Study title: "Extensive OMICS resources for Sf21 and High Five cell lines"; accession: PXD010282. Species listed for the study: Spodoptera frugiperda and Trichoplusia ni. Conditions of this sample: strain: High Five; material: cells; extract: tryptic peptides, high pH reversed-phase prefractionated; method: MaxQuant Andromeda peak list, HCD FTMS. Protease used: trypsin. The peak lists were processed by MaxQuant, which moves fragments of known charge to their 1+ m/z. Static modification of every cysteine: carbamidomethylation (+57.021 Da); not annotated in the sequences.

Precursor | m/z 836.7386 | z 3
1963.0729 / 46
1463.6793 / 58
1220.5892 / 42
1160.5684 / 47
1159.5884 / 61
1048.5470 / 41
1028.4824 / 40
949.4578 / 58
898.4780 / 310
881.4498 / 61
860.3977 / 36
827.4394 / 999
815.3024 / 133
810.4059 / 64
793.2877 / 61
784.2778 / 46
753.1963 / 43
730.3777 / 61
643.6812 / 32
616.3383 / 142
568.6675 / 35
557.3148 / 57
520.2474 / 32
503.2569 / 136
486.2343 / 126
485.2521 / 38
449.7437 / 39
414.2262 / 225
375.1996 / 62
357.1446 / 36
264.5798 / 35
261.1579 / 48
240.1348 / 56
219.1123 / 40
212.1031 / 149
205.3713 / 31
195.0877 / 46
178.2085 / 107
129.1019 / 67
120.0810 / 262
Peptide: EKFGLDSTAVGDEGGFAPNIQNNK (confidence 0.99)
Mods: none | Neutral mass: 2507.194 Da | Order taken from the database: E1-A9, G11-D12, N23-K24
Ions assigned: immonium F at 120.0810; y1-H2O+ at 129.1019; int. PN at 212.1031; int. FA at 219.1123; b2-H2O+ at 240.1348; y2+ at 261.1579; y3+ at 375.1996; y7++ at 414.2262; y8++ at 449.7437; y4-H2O+ at 485.2521; y4-NH3+ at 486.2343; y4+ at 503.2569; b5-H2O+ at 557.3148; y5+ at 616.3383; y6+ at 730.3777; y7-NH3+ at 810.4059; y7+ at 827.4394; b8-H2O+ at 860.3977; y8-NH3+ at 881.4498; y8+ at 898.4780; b9+ at 949.4578; b10+ at 1048.5470; y11+ at 1159.5884; b12+ at 1220.5892; b15+ at 1463.6793